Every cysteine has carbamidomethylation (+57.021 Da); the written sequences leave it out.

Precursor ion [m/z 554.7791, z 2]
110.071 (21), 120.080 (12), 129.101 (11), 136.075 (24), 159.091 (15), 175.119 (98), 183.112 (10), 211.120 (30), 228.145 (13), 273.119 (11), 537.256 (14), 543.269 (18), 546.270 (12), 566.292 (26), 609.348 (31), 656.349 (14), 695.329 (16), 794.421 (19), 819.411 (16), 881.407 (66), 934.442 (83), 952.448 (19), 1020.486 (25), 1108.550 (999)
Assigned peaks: 1108.550: p, 175.119: y1, 934.442: b7, 881.407: y6, 211.120: b2-17, 566.292: y4, 1020.486: y7-17, 136.075: immonium Y, 543.269: b4, 695.329: y5, 819.411: b6, 159.091: immonium W, 656.349: b5, 228.145: b2, 546.270: p-17^2+, 273.119: y2-17
Peptide: ARWELYDR
Chance of being right: 99%
Formula: C50H73N15O14 | Monoisotopic mass: 1107.5461 Da | Mass error: -2.2 ppm | Matched intensity: 91% | Bond coverage: 6 of 7 | Precursor neutral mass: 1107.544 Da

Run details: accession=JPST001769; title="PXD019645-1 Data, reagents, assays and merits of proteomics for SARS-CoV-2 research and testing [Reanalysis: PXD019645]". Cell line proteomes, likely fractionated for deep coverage and in part stable isotope labelled; LC-MS/MS on Orbitrap Fusion Lumos; reprocessed with MaxQuant. The protease used was trypsin. Run on Orbitrap Fusion Lumos.